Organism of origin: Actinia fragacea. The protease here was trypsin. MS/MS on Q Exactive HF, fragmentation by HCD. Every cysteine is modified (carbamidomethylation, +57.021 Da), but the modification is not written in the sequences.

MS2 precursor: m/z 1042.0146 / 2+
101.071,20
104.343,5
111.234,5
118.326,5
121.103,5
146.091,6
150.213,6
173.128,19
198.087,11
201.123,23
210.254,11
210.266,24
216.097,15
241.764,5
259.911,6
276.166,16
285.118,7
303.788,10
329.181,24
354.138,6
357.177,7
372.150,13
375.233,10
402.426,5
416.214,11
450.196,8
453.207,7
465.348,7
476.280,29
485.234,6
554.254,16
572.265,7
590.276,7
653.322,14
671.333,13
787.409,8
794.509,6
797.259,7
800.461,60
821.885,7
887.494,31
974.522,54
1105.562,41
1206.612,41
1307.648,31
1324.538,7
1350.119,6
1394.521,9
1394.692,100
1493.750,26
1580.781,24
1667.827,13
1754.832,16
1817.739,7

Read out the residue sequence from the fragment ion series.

With m/z 1042.0146 and charge 2+, the precursor has a neutral mass of 2082.015 Da.

y series, read from the C-terminus, starting from water plus a proton (19.018):
y2 276.166: +257.148 = a gap consistent with E + K, or R + T
y3 375.233: +99.067 = V
y4 476.280: +101.047 = T
y ion 800.461: +324.181 = unidentified residues
y ion 887.494: +87.033 = S
y ion 974.522: +87.028 = S
y ion 1105.562: +131.040 = M
y ion 1206.612: +101.050 = T
y ion 1307.648: +101.036 = T
y ion 1394.692: +87.044 = S
y ion 1493.750: +99.058 = V
y ion 1580.781: +87.031 = S
y ion 1667.827: +87.046 = S
From the end of the y ladder to the whole peptide (MH+): 415.19 = unidentified residues

b ladder (N-terminus first), start = proton (1.007):
b2 201.123: +200.116 = a gap consistent with L/I + S, or T + V
b3 329.181: +128.058 = Q
b4 416.214: +87.033 = S
b6 590.276: +174.062 = possibly S + S

Result: [200.116 Da]QSSSVSTTMSS[324.181 Da]TV[257.148 Da], incomplete where a mass is shown.

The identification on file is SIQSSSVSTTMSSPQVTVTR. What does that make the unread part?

Gap 200.116 -> SI (200.116)
Gap 324.181 -> PQV (324.180)
Gap 257.148 -> TR (257.149)
Calculated mass 2082.026 Da; observed 2082.015 Da.

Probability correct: 99%
What each peak is: 276.166 (y2), 375.233 (y3), 476.280 (y4), 800.461 (y7), 887.494 (y8), 974.522 (y9), 1105.562 (y10), 1206.612 (y11), 1307.648 (y12), 1394.692 (y13), 1493.750 (y14), 1580.781 (y15), 1667.827 (y16), 1754.832 (y17), 201.123 (b2), 329.181 (b3), 416.214 (b4), 590.276 (b6), 485.234 (b5-H2O), 572.265 (b6-H2O), 671.333 (b7-H2O), 173.128 (a2), 198.087 (internal-QS-H2O), 216.097 (internal-QS), 101.071 (Imm-Q)